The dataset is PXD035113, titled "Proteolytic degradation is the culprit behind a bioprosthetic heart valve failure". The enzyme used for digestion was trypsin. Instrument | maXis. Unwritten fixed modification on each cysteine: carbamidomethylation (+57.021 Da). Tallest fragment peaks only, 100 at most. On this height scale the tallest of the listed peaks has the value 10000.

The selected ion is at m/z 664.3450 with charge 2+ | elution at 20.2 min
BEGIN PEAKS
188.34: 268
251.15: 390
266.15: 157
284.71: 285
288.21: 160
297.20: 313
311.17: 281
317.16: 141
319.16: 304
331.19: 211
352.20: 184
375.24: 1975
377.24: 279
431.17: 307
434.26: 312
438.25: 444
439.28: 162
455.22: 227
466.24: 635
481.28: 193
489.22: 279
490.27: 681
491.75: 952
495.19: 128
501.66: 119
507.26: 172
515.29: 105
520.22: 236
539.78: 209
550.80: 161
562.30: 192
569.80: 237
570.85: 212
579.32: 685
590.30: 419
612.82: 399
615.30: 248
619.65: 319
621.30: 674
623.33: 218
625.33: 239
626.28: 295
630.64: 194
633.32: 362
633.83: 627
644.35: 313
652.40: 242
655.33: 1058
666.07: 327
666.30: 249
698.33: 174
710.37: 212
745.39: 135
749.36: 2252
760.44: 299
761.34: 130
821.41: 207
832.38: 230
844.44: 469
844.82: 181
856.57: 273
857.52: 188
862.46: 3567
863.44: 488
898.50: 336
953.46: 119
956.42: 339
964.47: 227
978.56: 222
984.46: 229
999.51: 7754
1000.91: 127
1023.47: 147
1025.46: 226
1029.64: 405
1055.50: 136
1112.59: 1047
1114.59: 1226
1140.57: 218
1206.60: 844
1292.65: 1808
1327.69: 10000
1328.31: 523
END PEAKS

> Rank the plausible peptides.
NTLHLQMN[Deamidated]SLR (99%)

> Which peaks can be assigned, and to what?
parent at 1327.69, y8 at 999.51, y7 at 862.46, y6 at 749.36, y3 at 375.24, parent-18^2 at 655.33, y9 at 1112.59, y8-17^2 at 491.75, b5 at 579.32, y4 at 490.27, y5 at 621.30, b4 at 466.24, y7-18 at 844.44, b3-18 at 311.17, b7-17 at 821.41, b5-17 at 562.30, int(TLH) at 352.20, y2 at 288.21, b9-17 at 1023.47, b8 at 953.46

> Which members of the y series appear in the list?
y2, y3, y4, y5, y6, y7, y8 and y9.